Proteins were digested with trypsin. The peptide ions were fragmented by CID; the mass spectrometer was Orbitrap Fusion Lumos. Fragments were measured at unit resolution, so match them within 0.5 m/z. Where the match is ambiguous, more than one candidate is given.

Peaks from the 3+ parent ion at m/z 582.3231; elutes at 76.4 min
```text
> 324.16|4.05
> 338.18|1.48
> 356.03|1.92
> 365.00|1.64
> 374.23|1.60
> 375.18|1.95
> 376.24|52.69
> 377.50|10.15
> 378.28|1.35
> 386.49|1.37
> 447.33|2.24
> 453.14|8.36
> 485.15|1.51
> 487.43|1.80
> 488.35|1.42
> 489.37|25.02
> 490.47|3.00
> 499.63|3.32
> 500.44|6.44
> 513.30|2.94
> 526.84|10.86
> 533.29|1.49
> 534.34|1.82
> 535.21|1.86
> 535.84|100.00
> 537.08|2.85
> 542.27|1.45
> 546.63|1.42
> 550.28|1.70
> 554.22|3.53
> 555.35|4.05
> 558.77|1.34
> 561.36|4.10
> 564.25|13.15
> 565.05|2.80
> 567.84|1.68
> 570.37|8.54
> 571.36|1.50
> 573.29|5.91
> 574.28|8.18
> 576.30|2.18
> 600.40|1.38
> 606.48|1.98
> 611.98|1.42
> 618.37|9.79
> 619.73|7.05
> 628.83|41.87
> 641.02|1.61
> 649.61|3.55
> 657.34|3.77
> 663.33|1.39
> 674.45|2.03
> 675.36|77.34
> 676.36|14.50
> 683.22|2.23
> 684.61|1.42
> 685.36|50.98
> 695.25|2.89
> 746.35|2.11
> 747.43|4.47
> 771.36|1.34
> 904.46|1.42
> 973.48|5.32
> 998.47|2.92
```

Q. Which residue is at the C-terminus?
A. K, that is, lysine.

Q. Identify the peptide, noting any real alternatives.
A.
1. (+229.16)-AAAMTPPEEELK(+229.16) (near certain, 99%)

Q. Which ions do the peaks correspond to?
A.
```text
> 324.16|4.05 ?
> 338.18|1.48 ?
> 356.03|1.92 ?
> 365.00|1.64 ?
> 374.23|1.60 ?
> 375.18|1.95 ?
> 376.24|52.69 y1
> 377.50|10.15 ?
> 378.28|1.35 ?
> 386.49|1.37 ?
> 447.33|2.24 ?
> 453.14|8.36 ?
> 485.15|1.51 ?
> 487.43|1.80 ?
> 488.35|1.42 ?
> 489.37|25.02 y2
> 490.47|3.00 y2 iso1
> 499.63|3.32 ?
> 500.44|6.44 ?
> 513.30|2.94 ?
> 526.84|10.86 y7-H2O++
> 533.29|1.49 ?
> 534.34|1.82 ?
> 535.21|1.86 ?
> 535.84|100.00 y7++
> 537.08|2.85 ?
> 542.27|1.45 ?
> 546.63|1.42 ?
> 550.28|1.70 ?
> 554.22|3.53 ?
> 555.35|4.05 b9-H2O++
> 558.77|1.34 ?
> 561.36|4.10 ?
> 564.25|13.15 b9++
> 565.05|2.80 ?
> 567.84|1.68 ?
> 570.37|8.54 ?
> 571.36|1.50 ?
> 573.29|5.91 ?
> 574.28|8.18 b4
> 576.30|2.18 ?
> 600.40|1.38 ?
> 606.48|1.98 ?
> 611.98|1.42 ?
> 618.37|9.79 y3
> 619.73|7.05 b10-H2O++
> 628.83|41.87 b10++
> 641.02|1.61 ?
> 649.61|3.55 ?
> 657.34|3.77 b5-H2O
> 663.33|1.39 ?
> 674.45|2.03 ?
> 675.36|77.34 b5
> 676.36|14.50 b5 iso1
> 683.22|2.23 ?
> 684.61|1.42 ?
> 685.36|50.98 b11++
> 695.25|2.89 ?
> 746.35|2.11 ?
> 747.43|4.47 y4
> 771.36|1.34 ?
> 904.46|1.42 ?
> 973.48|5.32 y6
> 998.47|2.92 b8
```

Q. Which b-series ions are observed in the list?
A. b4, b5, b8, b9, b10 and b11.

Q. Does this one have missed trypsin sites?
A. No missed sites.